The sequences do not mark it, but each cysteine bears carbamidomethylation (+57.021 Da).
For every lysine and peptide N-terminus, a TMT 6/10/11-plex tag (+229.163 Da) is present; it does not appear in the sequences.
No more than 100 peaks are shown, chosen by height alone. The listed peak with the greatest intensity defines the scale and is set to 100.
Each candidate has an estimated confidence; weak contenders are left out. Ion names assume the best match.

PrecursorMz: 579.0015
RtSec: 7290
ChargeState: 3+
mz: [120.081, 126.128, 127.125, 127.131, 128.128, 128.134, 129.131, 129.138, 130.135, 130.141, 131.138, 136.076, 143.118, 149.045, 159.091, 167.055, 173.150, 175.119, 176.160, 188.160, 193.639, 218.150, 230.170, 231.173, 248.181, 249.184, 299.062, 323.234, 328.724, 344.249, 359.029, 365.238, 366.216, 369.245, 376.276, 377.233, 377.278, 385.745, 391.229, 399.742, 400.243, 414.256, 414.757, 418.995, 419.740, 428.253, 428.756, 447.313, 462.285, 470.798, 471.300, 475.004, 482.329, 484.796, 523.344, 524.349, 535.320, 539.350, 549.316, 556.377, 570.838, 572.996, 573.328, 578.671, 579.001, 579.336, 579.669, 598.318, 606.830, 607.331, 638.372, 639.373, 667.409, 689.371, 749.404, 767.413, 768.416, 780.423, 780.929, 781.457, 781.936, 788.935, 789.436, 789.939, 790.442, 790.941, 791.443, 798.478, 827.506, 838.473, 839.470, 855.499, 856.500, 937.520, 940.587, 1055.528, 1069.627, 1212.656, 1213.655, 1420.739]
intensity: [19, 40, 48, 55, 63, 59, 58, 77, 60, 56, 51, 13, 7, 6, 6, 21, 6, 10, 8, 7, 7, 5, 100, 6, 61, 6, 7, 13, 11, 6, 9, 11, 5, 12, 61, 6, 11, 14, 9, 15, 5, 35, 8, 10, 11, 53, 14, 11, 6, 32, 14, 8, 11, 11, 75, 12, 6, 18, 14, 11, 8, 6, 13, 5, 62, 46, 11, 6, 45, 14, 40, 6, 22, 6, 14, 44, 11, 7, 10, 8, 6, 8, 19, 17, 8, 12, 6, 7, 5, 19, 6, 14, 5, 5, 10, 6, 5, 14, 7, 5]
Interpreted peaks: 120.081: immonium F, 126.128: reporter, 127.125: reporter, 127.131: reporter, 128.128: reporter, 128.134: reporter, 129.131: reporter, 129.138: reporter, 130.135: reporter, 130.141: reporter, 131.138: reporter, 193.639: b1^2, 230.170: tag ion, 231.173: tag ion iso1, 376.276: y1, 377.278: y1 iso1, 391.229: b5-17^2, 399.742: b5^2, 400.243: b5^2 iso1, 419.740: b6-17^2, 428.253: b6^2, 428.756: b6^2 iso1, 482.329: b2-17, 484.796: b7^2, 523.344: y2, 524.349: y2 iso1, 539.350: b3-17, 549.316: b8^2, 556.377: b3, 572.996: precursor-18^3, 573.328: precursor-17^3, 579.001: precursor^3, 579.336: precursor^3 iso1, 579.669: precursor^3 iso2, 598.318: b9-17^2, 606.830: b9^2, 607.331: b9^2 iso1, 638.372: y3, 639.373: y3 iso1, 667.409: b4-17, 749.404: y4-18, 767.413: y4, 768.416: y4 iso1, 781.457: b5-17, 798.478: b5, 827.506: a6, 838.473: b6-17, 839.470: b6-17 iso1, 855.499: b6, 856.500: b6 iso1, 937.520: y6, 1212.656: b9, 1213.655: b9 iso1
Possible peptides:
* RLGQNGIEDFK [0.99]
Error: -0.2 ppm | Bond coverage: 8 of 10 | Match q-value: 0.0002 | Precursor neutral mass: 1733.983 Da | Order not shown by the fragments: L2-G3, Q4-N5

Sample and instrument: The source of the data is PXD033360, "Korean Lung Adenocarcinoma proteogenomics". Organism: Homo sapiens. The sample: material: lung tissue; clinical group: never-smoker lung adenocarcinoma without EGFR or ALK alteration; extract: tryptic peptides, high-pH reversed-phase fraction, global proteome; fraction: 1. Protease for the digest: trypsin. MS2 spectra: HCD, acquired on Q Exactive.